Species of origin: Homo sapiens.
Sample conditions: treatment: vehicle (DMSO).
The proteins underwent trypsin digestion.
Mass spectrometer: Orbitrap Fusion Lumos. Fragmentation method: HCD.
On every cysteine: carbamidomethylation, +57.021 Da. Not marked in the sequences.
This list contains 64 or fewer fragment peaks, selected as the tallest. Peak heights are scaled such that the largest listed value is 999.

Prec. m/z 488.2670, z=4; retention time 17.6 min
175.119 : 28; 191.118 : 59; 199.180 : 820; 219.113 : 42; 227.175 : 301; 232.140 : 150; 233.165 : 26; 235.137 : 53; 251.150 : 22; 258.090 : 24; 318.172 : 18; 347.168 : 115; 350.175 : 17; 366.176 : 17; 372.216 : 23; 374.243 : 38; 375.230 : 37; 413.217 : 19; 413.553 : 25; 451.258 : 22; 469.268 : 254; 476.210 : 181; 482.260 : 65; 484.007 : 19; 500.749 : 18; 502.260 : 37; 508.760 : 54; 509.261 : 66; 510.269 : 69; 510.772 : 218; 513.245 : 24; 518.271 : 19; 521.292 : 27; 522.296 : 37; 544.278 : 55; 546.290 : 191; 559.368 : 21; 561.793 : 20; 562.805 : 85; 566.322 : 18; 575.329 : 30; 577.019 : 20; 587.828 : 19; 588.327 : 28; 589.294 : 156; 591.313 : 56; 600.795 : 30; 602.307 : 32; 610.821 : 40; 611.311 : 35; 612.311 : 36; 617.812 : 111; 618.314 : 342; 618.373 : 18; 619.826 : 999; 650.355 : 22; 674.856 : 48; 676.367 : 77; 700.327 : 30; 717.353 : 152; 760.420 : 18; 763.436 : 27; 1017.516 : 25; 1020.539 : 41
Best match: unknown